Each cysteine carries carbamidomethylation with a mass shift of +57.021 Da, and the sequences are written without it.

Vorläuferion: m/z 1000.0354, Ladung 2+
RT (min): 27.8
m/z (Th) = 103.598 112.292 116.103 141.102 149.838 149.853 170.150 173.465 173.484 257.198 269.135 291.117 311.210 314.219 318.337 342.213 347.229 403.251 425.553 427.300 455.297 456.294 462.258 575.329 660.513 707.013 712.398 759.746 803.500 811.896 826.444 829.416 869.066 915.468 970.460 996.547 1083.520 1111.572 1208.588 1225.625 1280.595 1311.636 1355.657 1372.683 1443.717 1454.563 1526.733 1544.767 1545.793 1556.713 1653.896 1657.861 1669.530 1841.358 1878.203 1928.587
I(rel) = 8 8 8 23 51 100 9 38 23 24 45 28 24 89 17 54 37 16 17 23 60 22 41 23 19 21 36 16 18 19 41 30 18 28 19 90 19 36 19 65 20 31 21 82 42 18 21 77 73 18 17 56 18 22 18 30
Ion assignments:
a_2 314.22
b_2 342.21
y_3 347.23
a_3 427.30
b_3 455.30
y_4 462.26
y_6 712.40
y_7 826.44
y_9 996.55
y_10 1111.57
y_11-NH3 1208.59
y_11 1225.63
y_12-NH3 1355.66
y_12 1372.68
y_13 1443.72
y_14 1544.77
y_15 1657.86
Proposed peptide: K[GG]VITAFNDGLNHLDSLK
Est. probability: 98%
Modifications: a diglycine remnant of ubiquitin on K1; Chemical formula: C88H143N25O28; Calculated mass: 1998.0534 Da; Intensity explained: 47%; Cleavages seen: 11 of 16; Precursor neutral mass: 1998.056 Da; Stretches of unproven order: K1-V2, G9-L10, H12-L13, S15-K17

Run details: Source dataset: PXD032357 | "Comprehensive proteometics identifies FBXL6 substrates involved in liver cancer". Taxonomy: Mus musculus. Experimental condition: material: liver tissue; health: hepatocellular carcinoma. Enzyme used for proteolysis: trypsin. Mass spectrometer Orbitrap Fusion, fragmentation HCD.